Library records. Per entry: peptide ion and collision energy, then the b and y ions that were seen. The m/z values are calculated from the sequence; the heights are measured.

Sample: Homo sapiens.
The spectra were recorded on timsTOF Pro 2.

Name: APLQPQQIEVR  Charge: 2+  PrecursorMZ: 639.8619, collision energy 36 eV
274.1874=34 [y2]
282.1812=34 [b3]
403.2299=27 [y3]
410.2398=21 [b4]
635.3511=34 [b6]
644.3726=17 [y5]
763.4097=13 [b7]
772.4312=25 [y6]
869.4839=100 [y7]
876.4938=17 [b8]
997.5425=32 [y8]
1110.6266=23 [y9]
1207.6793=32 [y10]

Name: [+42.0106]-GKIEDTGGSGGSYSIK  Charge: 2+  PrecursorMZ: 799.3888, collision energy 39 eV
470.2609=69 [b4]
510.2922=81 [y4]
686.3356=54 [b6]
798.3992=79 [y8]
800.3785=100 [b8]
1001.4534=42 [b11]
1257.5593=67 [y13]

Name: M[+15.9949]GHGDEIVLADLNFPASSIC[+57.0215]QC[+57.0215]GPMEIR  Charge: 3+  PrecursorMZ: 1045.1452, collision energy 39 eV
288.2030=63 [y2]
417.2456=50 [y3]
484.7289=65 [b9^2]
495.7284=84 [y8^2]
520.2475=73 [b10^2]
577.7610=67 [b11^2]
632.2858=68 [y10^2]
643.2141=53 [b6]
645.3389=95 [y5]
691.3245=78 [b13^2]
702.3604=41 [y6]
719.3178=100 [y12^2]
764.8586=88 [b14^2]
803.3627=39 [y14^2]
855.3665=40 [b8]
862.3910=69 [y7]
876.8970=44 [y15^2]
935.9356=62 [b18^2]
968.4506=23 [b9]
1039.4877=79 [b10]
1083.4924=63 [y19^2]
1154.5146=37 [b11]
1216.5376=73 [b22^2]
1263.5642=42 [y10]
1350.5963=32 [y11]
1423.6162=48 [b26^2]
1605.7181=44 [y14]

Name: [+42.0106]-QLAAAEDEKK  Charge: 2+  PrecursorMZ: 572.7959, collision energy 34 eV
284.1605=48 [b2]
404.2504=100 [y3]
497.2718=77 [b5]
519.2773=69 [y4]
741.3414=63 [b7]
861.4312=53 [y8]

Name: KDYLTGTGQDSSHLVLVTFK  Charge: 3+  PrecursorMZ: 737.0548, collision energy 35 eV
395.2289=61 [y3]
494.2973=44 [y4]
520.2766=46 [b4]
607.3813=67 [y5]
621.3243=66 [b5]
678.3457=53 [b6]
706.4498=65 [y6]
752.3574=75 [b14^2]
779.3934=52 [b7]
794.9201=62 [y15^2]
801.8915=71 [b15^2]
819.5339=55 [y7]
845.4440=100 [y16^2]
901.9860=67 [y17^2]
964.4734=56 [b9]
1041.0311=54 [y19^2]
1079.5004=23 [b10]
1245.6837=44 [y11]
1253.5645=75 [b12]

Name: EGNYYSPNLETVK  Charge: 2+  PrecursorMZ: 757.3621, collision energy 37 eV
301.1143=68 [b3]
714.2729=67 [b6]
800.4512=100 [y7]
887.4833=48 [y8]
1038.4528=46 [b9]
1050.5466=46 [y9]
1213.6100=65 [y10]

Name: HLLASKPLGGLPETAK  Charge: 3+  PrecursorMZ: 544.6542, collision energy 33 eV
218.1499=42 [y2]
251.1503=71 [b2]
319.1976=29 [y3]
325.7029=34 [b6^2]
364.2343=31 [b3]
374.2292=16 [b7^2]
430.7713=33 [b8^2]
435.2714=82 [b4]
448.2402=22 [y4]
491.7820=52 [y10^2]
522.3035=23 [b5]
544.3348=33 [b11^2]
545.2930=100 [y5]
634.8641=34 [y13^2]
650.3984=53 [b6]
658.3770=33 [y6]
691.4061=40 [y14^2]
747.9481=59 [y15^2]
772.4199=54 [y8]
860.5353=18 [b8]
885.5040=49 [y9]
982.5568=40 [y10]
1087.6622=15 [b11]
1197.6837=19 [y12]

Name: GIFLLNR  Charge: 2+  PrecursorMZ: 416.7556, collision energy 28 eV
289.1619=10 [y2]
318.1812=20 [b3]
402.2459=32 [y3]
515.3300=87 [y4]
544.3494=17 [b5]
662.3984=100 [y5]

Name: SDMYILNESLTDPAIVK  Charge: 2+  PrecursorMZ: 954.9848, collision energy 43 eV
334.1067=47 [b3]
359.2653=100 [y3]
430.3024=19 [y4]
497.1701=34 [b4]
527.3552=66 [y5]
610.2542=46 [b5]
642.3821=24 [y6]
723.3382=30 [b6]
743.4298=38 [y7]
837.3811=2 [b7]
856.5139=37 [y8]
943.5459=29 [y9]
966.4237=18 [b8]
1186.6313=15 [y11]
1267.5875=17 [b11]

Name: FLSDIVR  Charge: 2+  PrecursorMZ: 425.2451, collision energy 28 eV
274.1874=13 [y2]
387.2714=20 [y3]
463.2187=10 [b4]
502.2984=14 [y4]
589.3304=100 [y5]
702.4145=28 [y6]